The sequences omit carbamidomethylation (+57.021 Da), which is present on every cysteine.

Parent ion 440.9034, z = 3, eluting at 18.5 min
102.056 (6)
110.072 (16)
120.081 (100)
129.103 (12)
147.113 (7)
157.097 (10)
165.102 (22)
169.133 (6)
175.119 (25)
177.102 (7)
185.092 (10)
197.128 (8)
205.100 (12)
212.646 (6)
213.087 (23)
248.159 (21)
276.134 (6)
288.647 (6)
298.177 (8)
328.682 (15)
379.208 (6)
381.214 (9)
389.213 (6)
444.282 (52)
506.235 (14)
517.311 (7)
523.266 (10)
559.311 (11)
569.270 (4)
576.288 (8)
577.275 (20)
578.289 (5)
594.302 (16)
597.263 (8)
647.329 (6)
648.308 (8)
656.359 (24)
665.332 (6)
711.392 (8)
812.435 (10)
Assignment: QIHSGAAPDPVTK (prob. 0.99)
Formula: C57H93N17O19
Monoisotopic mass: 1319.6834 Da
Matched intensity: 56%
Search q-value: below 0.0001
Neutral mass: 1319.688 Da
Peak labels:
102.056 (6) (unassigned)
110.072 (16) (imm(H))
120.081 (100) (unassigned)
129.103 (12) (y1-H2O+)
147.113 (7) (y1+)
157.097 (10) (unassigned)
165.102 (22) (unassigned)
169.133 (6) (internal PV-CO)
175.119 (25) (unassigned)
177.102 (7) (unassigned)
185.092 (10) (internal PD-CO)
197.128 (8) (internal PV)
205.100 (12) (unassigned)
212.646 (6) (unassigned)
213.087 (23) (internal PD)
248.159 (21) (y2+)
276.134 (6) (unassigned)
288.647 (6) (b6-H2O++)
298.177 (8) (internal PVT)
328.682 (15) (y6++)
379.208 (6) (b3+)
381.214 (9) (unassigned)
389.213 (6) (unassigned)
444.282 (52) (y4+)
506.235 (14) (b5-NH3+)
517.311 (7) (unassigned)
523.266 (10) (b5+)
559.311 (11) (y5+)
569.270 (4) (unassigned)
576.288 (8) (b6-H2O+)
577.275 (20) (b6-NH3+)
578.289 (5) (unassigned)
594.302 (16) (b6+)
597.263 (8) (unassigned)
647.329 (6) (b7-H2O+)
648.308 (8) (b7-NH3+)
656.359 (24) (y6+)
665.332 (6) (b7+)
711.392 (8) (unassigned)
812.435 (10) (unassigned)
Probably mixed in: FQTMTGHKVDR, charge 3, m/z 440.56; its peaks: y1+ 175.119, b2+ 276.134, y3+ 389.213, y4+ 517.311, y6+ 711.392, y7+ 812.435

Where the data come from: Derived from Microbacterium sp. Experimental condition: strain: Viu2A. Proteins were cut into peptides with trypsin. The measurements were made on Q Exactive HF.